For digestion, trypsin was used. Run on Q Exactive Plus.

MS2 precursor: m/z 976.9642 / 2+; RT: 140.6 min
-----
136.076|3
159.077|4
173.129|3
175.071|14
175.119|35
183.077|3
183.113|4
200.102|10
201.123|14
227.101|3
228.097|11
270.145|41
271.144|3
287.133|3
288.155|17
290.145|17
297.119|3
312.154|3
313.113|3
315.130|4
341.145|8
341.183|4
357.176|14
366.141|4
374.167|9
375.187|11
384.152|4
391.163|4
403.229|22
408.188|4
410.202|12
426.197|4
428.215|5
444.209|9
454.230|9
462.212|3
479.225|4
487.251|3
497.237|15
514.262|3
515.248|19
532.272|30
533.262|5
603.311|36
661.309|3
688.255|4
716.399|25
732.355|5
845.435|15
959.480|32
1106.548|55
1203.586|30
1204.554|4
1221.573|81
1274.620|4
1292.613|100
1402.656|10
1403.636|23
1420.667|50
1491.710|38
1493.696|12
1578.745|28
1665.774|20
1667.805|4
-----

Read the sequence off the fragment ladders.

A neutral mass of 1951.914 Da follows from the precursor at m/z 976.9642 with charge 2+.

y ladder as read from the C-terminus, with water plus a proton (19.018) as the base:
y1 175.119: +156.101 = R
y2 290.145: +115.026 = D
y3 403.229: +113.084 = L/I
y4 532.272: +129.043 = E
y5 603.311: +71.039 = A
y6 716.399: +113.088 = L/I
y7 845.435: +129.036 = possibly E
y8 959.480: +114.045 = N
y9 1106.548: +147.068 = F
y10 1221.573: +115.025 = D
y11 1292.613: +71.040 = A
y12 1420.667: +128.054 = Q
y13 1491.710: +71.043 = A
y14 1578.745: +87.035 = S
y15 1665.774: +87.029 = S
Whole peptide (MH+) minus the last y ion: 287.15 = a gap that could be M + R

b series read N-terminus first; origin at a proton (1.007):
b2 175.071: +174.064 = possibly S + S
b3 288.155: +113.084 = L/I
b4 375.187: +87.032 = S
b6 533.262: +158.075 = a gap that could be A + S, or G + T
b7 661.309: +128.047 = Q
b8 732.355: +71.046 = A

These steps get as far as [gap 174.064]LSSAQADFN[gap 129.036]LAELDR, leaving the gaps open. Each L may be isoleucine.

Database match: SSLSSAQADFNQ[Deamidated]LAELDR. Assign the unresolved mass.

Gap 174.064 -> SS (174.064)
Gap 129.036 -> Q[Deamidated] (129.043)
Total: 1951.912 Da calculated, 1951.914 Da from the precursor.

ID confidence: very high
Identified fragments: 175.119: y1 | 290.145: y2 | 403.229: y3 | 532.272: y4 | 603.311: y5 | 716.399: y6 | 845.435: y7 | 959.480: y8 | 1106.548: y9 | 1221.573: y10 | 1292.613: y11 | 1420.667: y12 | 1491.710: y13 | 1578.745: y14 | 1665.774: y15 | 175.071: b2 | 288.155: b3 | 375.187: b4 | 533.262: b6 | 661.309: b7 | 732.355: b8 | 514.262: y4-H2O | 1204.554: y10-NH3 | 1402.656: y12-H2O | 270.145: b3-H2O | 357.176: b4-H2O | 444.209: b5-H2O | 515.248: b6-H2O | 1403.636: b14-H2O | 159.077: int(SA) | 173.129: int(SL-CO) | 183.113: int(SL-H2O) | 200.102: int(AQ) | 201.123: int(SL) | 287.133: int(SAQ) | 315.130: int(QAD) | 374.167: int(SSAQ) | 391.163: int(FNQ[Deamidated]) | 428.215: int(NQ[Deamidated]LA)